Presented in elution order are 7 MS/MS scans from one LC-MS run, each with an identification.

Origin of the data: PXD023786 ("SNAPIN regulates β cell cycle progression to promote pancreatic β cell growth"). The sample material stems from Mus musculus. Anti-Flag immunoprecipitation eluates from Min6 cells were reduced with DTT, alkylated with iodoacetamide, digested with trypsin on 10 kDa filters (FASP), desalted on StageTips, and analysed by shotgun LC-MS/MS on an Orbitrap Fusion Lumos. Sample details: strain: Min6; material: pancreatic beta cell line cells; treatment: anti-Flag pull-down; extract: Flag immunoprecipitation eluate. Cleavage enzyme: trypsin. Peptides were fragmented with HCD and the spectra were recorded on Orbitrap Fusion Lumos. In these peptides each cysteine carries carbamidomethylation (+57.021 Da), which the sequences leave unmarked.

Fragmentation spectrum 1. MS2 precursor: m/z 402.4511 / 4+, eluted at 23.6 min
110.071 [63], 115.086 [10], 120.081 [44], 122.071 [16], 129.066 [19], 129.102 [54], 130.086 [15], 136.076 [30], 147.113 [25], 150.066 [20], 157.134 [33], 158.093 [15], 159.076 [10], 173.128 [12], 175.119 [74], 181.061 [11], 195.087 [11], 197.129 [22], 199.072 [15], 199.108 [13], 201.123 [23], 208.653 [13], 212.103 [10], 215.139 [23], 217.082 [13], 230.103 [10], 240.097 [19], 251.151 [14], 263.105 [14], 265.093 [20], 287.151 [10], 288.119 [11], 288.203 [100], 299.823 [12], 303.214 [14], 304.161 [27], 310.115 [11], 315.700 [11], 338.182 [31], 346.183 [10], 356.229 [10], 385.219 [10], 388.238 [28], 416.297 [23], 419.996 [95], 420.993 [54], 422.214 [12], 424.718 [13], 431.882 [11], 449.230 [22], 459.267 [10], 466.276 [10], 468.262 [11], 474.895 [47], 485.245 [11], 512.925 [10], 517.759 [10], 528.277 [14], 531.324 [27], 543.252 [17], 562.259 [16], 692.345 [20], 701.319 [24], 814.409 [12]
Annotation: 147.11 y1 +K, 485.25 y4 +HNS, 701.32 y6 +SE, 814.41 y7 +I, 562.26 y10++ +DGH, 129.10 y1-H2O, 130.09 y1-NH3, 215.14 a2, 110.07 immonium H
Putative IDs:
1) LEQIDGHISEHNSK - 90%
Modifications: none
Protein: Structural maintenance of chromosomes protein 4 (Smc4, Q8CG47)
Residues: 1016-1029

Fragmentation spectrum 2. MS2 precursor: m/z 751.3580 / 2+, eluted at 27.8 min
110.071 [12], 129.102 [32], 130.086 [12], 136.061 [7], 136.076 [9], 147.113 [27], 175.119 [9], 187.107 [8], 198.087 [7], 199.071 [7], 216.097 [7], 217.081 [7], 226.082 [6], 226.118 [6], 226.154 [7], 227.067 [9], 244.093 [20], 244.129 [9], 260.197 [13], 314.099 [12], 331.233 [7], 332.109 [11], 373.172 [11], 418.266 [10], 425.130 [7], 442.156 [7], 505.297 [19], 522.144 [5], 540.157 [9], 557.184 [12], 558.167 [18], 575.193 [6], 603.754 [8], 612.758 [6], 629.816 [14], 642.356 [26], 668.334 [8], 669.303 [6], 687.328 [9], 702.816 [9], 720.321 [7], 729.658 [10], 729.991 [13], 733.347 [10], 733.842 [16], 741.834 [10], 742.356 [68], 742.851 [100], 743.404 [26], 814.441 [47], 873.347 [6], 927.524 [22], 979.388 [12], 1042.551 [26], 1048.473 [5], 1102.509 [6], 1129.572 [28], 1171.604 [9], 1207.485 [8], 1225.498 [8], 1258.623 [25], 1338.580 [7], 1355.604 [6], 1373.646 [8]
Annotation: 147.11 y1 +K, 260.20 y2 +L, 331.23 y3 +A, 418.27 y4 +S, 505.30 y5 +S, 642.36 y6 +H, 743.40 y7 +T, 814.44 y8 +A, 927.52 y9 +L, 1042.55 y10 +D, 1171.60 y11 +E, 1258.62 y12 +S, 629.82 y12++, 1373.65 y13 +D, 687.33 y13++, 244.09 b2 +QD, 575.19 b5 +SED, 1355.60 b13, 129.10 y1-H2O, 130.09 y1-NH3, 226.08 b2-H2O, 227.07 b2-NH3, 314.10 b3-NH3, 442.16 b4-H2O, 557.18 b5-H2O, 558.17 b5-NH3, 1225.50 b12-NH3, 612.76 b12-H2O++, 1338.58 b13-NH3, 669.30 b13-H2O++, 216.10 a2, 742.36 precursor-H2O++, 742.85 precursor-NH3++, 199.07 int(SE-H2O), 217.08 int(SE), 332.11 int(DSE), 110.07 immonium H
Putative IDs:
1) QDSEDLATHSSALK - 99%
Modifications: none
Protein: E3 ubiquitin-protein ligase BRE1A (Rnf20, Q5DTM8)
Residues: 538-551

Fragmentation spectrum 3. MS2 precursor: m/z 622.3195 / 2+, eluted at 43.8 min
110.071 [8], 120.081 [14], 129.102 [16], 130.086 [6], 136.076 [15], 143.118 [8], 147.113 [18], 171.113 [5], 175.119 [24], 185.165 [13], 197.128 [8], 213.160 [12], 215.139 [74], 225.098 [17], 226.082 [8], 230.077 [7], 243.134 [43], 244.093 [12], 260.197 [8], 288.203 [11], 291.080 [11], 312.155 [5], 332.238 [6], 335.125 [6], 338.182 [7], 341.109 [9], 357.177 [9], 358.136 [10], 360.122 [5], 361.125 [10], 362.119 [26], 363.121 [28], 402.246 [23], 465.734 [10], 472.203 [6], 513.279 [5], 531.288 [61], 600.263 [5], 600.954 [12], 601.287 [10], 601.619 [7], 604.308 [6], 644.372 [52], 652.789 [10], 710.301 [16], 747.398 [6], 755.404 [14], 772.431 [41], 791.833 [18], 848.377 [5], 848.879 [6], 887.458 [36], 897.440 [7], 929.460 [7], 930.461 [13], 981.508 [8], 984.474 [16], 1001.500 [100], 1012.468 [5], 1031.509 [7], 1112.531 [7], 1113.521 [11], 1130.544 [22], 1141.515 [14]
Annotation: 175.12 y1 +R, 288.20 y2 +L, 402.25 y3 +N, 531.29 y4 +E, 644.37 y5 +I, 772.43 y6 +Q, 887.46 y7 +D, 1001.50 y8 +N, 1130.54 y9 +E, 243.13 b2 +LE, 357.18 b3 +N, 472.20 b4 +D, 600.26 b5 +Q, 513.28 y4-H2O, 755.40 y6-NH3, 984.47 y8-NH3, 1112.53 y9-H2O, 1113.52 y9-NH3, 215.14 a2, 226.08 int(EN-H2O), 230.08 int(ND), 244.09 int(EN), 358.14 int(NDQ)
Putative IDs:
1) LENDQIENLR - 99%
Modifications: none
Protein: Methionine--tRNA ligase, cytoplasmic (Mars1, Q68FL6)
Residues: 807-816

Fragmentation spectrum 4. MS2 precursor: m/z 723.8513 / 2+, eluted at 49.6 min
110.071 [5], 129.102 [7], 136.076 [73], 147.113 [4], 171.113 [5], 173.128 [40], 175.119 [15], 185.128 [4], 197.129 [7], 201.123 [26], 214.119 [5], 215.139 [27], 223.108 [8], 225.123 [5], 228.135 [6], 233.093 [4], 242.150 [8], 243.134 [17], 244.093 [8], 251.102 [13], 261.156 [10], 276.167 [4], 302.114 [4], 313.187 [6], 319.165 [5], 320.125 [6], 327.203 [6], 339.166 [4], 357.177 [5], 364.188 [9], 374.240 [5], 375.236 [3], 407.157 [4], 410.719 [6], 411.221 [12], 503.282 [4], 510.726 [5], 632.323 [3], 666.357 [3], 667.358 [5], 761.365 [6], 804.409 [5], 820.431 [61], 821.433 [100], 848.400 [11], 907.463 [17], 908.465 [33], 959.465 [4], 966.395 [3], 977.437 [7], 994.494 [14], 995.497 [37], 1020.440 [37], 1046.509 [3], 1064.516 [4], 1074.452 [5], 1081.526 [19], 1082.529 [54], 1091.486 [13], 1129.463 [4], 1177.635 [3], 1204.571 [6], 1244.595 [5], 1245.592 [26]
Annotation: 147.11 y1 +K, 261.16 y2 +N, 374.24 y3 +I, 503.28 y4 +E, 632.32 y5 +E, 761.37 y6 +E, 848.40 y7 +S, 977.44 y8 +E, 1091.49 y9 +N, 1204.57 y10 +L, 243.13 b2 +EL, 129.10 y1-H2O, 1074.45 y9-NH3, 225.12 b2-H2O, 215.14 a2
Putative IDs:
1) ELLNESEEEINK - 90%
Modifications: none
Protein: Kinetochore protein NDC80 homolog (Ndc80, Q9D0F1)
Residues: 463-474
Another precursor seems to contribute: SLYSSSPGGAYVTR (2+), giving 175.12 y1, 201.12 b2, 276.17 y2, 364.19 b3, 375.24 y3, 666.36 y6, 820.43 y8, 907.46 y9, 994.49 y10, 1081.53 y11, 1244.60 y12

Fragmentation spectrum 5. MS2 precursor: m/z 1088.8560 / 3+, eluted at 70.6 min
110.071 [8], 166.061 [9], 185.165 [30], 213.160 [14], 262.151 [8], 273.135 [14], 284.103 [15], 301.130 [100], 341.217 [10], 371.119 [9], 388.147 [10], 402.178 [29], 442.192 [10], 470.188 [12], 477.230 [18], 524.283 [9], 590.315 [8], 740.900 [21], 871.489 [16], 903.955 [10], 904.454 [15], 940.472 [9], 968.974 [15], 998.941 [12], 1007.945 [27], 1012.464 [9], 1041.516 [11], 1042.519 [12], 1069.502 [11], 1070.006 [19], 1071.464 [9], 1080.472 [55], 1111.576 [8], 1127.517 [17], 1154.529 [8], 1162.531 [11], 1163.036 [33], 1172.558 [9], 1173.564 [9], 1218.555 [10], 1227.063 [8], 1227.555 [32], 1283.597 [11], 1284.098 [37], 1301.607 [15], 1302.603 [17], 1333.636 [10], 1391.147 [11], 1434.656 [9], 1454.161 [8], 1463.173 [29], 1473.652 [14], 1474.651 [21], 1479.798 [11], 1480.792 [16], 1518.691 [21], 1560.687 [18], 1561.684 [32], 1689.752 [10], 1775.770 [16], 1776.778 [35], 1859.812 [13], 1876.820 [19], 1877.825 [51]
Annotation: 477.23 y4, 590.32 y5 +I, 871.49 y8 +PLA, 1479.80 y13, 903.96 y16++ +PDD, 1069.50 y19++ +SDE, 1162.53 y21++ +AD, 1227.06 y22++ +E, 1283.60 y23++ +L, 213.16 b2 +IV, 341.22 b3 +Q, 1302.60 b24++, 1218.56 y22-NH3++, 1454.16 y27-NH3++, 185.17 a2, 110.07 immonium H, 904.45 y16++ isotope, 1070.01 y19++ isotope, 1480.79 y13 isotope
Putative IDs:
1) IVQGSDVLEADSDEPDDHRVSEPLAISNEK - 90%
Modifications: none
Protein: Probable helicase senataxin (Setx, A2AKX3)
Residues: 1365-1394

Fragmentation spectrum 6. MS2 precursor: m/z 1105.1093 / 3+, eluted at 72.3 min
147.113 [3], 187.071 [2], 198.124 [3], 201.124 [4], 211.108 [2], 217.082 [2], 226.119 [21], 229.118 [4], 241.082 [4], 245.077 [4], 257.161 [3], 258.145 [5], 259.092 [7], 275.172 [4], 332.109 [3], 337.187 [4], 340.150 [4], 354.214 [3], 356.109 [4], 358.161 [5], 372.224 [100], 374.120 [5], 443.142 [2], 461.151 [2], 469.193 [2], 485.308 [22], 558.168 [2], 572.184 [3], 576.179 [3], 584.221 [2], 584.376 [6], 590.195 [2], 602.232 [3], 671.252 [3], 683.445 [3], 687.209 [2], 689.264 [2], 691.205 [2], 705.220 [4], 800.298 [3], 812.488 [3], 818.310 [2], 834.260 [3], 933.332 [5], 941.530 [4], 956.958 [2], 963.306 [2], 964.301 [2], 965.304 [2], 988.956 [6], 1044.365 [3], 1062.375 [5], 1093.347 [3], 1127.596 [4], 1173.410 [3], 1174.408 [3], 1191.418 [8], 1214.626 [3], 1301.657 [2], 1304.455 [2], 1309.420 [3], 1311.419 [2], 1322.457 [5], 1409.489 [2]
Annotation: 147.11 y1 +K, 275.17 y2 +Q, 372.22 y3 +P, 485.31 y4 +I, 584.38 y5 +V, 683.45 y6 +V, 812.49 y7 +E, 941.53 y8 +E, 1127.60 y10 +GE, 1214.63 y11 +S, 1301.66 y12 +S, 229.12 b2 +EV, 358.16 b3 +E, 602.23 b5 +ED, 689.26 b6 +S, 818.31 b7 +E, 933.33 b8 +D, 1062.38 b9 +E, 1191.42 b10 +E, 1322.46 b11 +M, 1409.49 b12 +S, 257.16 y2-H2O, 258.15 y2-NH3, 354.21 y3-H2O, 211.11 b2-H2O, 340.15 b3-H2O, 469.19 b4-H2O, 584.22 b5-H2O, 671.25 b6-H2O, 800.30 b7-H2O, 1044.37 b9-H2O, 1173.41 b10-H2O, 1304.46 b11-H2O, 201.12 a2, 187.07 int(GE), 198.12 int(PQ-CO), 217.08 int(SE), 226.12 int(PQ), 241.08 int(EE-H2O), 245.08 int(ED), 259.09 int(EE), 332.11 int(EDS), 356.11 int(EED-H2O), 374.12 int(EED), 461.15 int(EEDS), 1174.41 b10-H2O isotope
Putative IDs:
1) EVEEDSEDEEMSEDEDDSSGEEEVVIPQK - 99%
Modifications: none
Protein: Nucleolin (Ncl, P09405)
Residues: 23-51

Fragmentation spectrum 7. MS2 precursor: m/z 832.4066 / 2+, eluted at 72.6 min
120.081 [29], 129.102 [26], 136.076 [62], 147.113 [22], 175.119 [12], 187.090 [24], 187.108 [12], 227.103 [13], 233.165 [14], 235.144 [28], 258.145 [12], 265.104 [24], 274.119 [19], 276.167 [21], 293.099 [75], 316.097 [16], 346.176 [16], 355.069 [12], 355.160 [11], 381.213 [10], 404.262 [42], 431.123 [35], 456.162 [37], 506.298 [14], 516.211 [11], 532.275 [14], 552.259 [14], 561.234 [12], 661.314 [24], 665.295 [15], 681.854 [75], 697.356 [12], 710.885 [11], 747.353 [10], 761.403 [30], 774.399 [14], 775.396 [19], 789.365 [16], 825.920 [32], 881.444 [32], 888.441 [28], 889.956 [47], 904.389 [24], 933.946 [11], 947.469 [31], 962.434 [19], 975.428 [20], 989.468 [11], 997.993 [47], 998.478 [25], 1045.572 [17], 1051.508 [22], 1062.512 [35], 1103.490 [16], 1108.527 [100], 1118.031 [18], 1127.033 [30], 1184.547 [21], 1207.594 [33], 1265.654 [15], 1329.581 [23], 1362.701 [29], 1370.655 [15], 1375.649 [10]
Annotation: 147.11 y1 +K, 1045.57 y9, 1265.65 y11 +GY, 1362.70 y12 +P, 681.85 y12++, 129.10 y1-H2O, 274.12 a2, 136.08 immonium Y
Putative IDs:
1) DWPGYSEGDRQLLK - 90%
Modifications: none
Protein: RNA polymerase II elongation factor ELL (Ell, O08856)
Residues: 269-282